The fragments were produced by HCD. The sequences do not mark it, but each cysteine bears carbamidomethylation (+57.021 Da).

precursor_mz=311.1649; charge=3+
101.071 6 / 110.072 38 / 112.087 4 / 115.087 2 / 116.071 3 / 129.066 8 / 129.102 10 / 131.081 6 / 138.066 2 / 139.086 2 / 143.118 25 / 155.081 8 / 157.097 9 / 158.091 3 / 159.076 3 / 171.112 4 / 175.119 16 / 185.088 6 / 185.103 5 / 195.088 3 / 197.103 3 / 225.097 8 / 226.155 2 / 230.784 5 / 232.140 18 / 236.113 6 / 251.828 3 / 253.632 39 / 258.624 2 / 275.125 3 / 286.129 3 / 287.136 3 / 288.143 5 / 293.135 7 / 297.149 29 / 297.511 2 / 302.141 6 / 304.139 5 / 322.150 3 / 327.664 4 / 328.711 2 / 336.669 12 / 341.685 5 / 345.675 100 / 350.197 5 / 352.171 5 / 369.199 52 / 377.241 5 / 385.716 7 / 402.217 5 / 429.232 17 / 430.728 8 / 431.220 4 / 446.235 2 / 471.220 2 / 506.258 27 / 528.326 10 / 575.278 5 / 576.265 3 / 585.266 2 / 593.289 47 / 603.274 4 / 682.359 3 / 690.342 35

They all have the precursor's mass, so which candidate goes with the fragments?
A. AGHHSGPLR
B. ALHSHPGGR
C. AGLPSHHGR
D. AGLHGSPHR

C. Tally of matched b and y ions: 4 for A, 3 for B, 13 for C and 6 for D.

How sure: secure
Peak annotations:
mz,ion
175.119,y_1
232.140,y_2
369.199,y_3
185.103,y_3++
506.258,y_4
253.632,y_4++
593.289,y_5
297.149,y_5++
690.342,y_6
345.675,y_6++
230.784,y_6+++
402.217,y_7++
430.728,y_8++
129.066,b_2
158.091,y_1-NH3
352.171,y_3-NH3
575.278,y_5-H2O
576.265,y_5-NH3
288.143,y_5-H2O++
336.669,y_6-H2O++
101.071,a_2
143.118,internal GL-CO
171.112,internal GL
195.088,internal HG
197.103,internal SH-CO
225.097,internal SH
275.125,internal HH
304.139,internal PSH-H2O
322.150,internal PSH
110.072,imm. H
112.087,imm. R-NH3